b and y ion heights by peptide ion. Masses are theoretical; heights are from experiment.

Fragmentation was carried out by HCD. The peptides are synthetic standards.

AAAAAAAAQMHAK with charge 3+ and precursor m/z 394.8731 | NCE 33
BEGIN PEAKS
(143.081 1.000) <b2>
(147.113 0.051) <y1>
(214.119 0.578) <b3>
(218.150 0.081) <y2>
(285.156 0.191) <b4>
(307.658 0.013) <y5^2>
(343.176 0.066) <y6^2>
(355.209 0.212) <y3>
(356.193 0.078) <b5>
(378.695 0.093) <y7^2>
(414.213 0.078) <y8^2>
(427.230 0.034) <b6>
(449.732 0.050) <y9^2>
(485.250 0.016) <y10^2>
(486.249 0.159) <y4>
(498.267 0.012) <b7>
(614.308 0.106) <y5>
(685.345 0.287) <y6>
(756.382 0.264) <y7>
(827.419 0.167) <y8>
(898.456 0.079) <y9>
(969.493 0.018) <y10>
END PEAKS

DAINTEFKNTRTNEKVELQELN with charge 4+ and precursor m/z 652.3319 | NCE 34
BEGIN PEAKS
(133.061 1.000) <y1>
(187.071 0.183) <b2>
(246.145 0.095) <y2>
(300.155 0.085) <b3>
(375.187 0.006) <y3>
(414.198 0.022) <b4>
(515.246 0.026) <b5>
(551.293 0.006) <y9^2>
(563.292 0.014) <y14^3>
(588.295 0.009) <b15^3>
(621.318 0.009) <b16^3>
(645.826 0.007) <b11^2>
(664.332 0.010) <b17^3>
(696.349 0.007) <b12^2>
(702.027 0.017) <b18^3>
(744.713 0.034) <b19^3>
(745.373 0.019) <y6>
(753.371 0.012) <b13^2>
(787.413 0.010) <y13^2>
(787.728 0.026) <b20^3>
(807.419 0.022) <y20^3>
(817.892 0.045) <b14^2>
(825.422 0.018) <b21^3>
(844.434 0.022) <y14^2>
(881.940 0.028) <b15^2>
(931.474 0.019) <b16^2>
(995.995 0.029) <b17^2>
(1052.537 0.039) <b18^2>
END PEAKS

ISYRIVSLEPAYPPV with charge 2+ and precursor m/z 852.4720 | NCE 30
BEGIN PEAKS
(201.123 0.004) <b2>
(215.139 0.216) <y2>
(312.192 1.000) <y3>
(475.255 0.026) <y4>
(520.288 0.008) <b4>
(531.303 0.009) <b9^2>
(579.830 0.012) <b10^2>
(615.348 0.012) <b11^2>
(643.345 0.024) <y6>
(696.880 0.008) <b12^2>
(732.440 0.026) <b6>
(819.472 0.012) <b7>
(932.556 0.035) <b8>
(1061.599 0.132) <b9>
(1229.689 0.092) <b11>
(1392.752 0.426) <b12>
END PEAKS